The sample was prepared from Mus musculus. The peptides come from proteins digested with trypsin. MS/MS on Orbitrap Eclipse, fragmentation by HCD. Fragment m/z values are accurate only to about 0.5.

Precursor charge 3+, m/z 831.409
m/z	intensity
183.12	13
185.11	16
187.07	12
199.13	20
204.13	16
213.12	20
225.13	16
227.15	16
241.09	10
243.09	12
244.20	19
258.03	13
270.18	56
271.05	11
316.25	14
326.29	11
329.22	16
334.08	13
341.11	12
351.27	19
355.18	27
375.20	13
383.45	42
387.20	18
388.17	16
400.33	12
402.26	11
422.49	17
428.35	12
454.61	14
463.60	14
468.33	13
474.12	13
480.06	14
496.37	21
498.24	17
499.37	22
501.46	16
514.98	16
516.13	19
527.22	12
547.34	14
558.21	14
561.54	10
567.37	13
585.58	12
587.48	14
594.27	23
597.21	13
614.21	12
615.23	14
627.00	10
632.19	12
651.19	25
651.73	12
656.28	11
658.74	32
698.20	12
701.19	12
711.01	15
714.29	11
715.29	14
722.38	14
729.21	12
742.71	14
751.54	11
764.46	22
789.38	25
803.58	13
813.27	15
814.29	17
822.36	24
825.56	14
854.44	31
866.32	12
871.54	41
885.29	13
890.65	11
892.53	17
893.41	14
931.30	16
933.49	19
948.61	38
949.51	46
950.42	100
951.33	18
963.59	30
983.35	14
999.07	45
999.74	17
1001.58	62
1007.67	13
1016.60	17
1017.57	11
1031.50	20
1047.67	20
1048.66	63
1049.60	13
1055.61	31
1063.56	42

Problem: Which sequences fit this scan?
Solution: RDLNPEEFWEIIGELGDGAFGK, 99%

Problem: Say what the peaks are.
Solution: [(204.13, "y_2"), (244.20, "a_2"), (351.27, "y_3"), (499.37, "b_4"), (501.46, "b_8(2+)"), (594.27, "y_6"), (651.19, "y_7"), (658.74, "b_10(2+)"), (764.46, "y_8"), (854.44, "b_7"), (950.42, "y_10"), (951.33, "y_10+i"), (1001.58, "b_8"), (1007.67, "b_17(2+)"), (1063.56, "y_11")]

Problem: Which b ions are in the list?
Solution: b4, b7, b8, b10 and b17.

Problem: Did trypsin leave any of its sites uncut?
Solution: Missed sites: 1, after R1.

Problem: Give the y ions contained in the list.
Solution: y2, y3, y6, y7, y8, y10 and y11.

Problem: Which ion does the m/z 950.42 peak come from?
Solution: m/z 950.42 corresponds to y_10, i.e. the last 10 residues (GELGDGAFGK), charge 1+.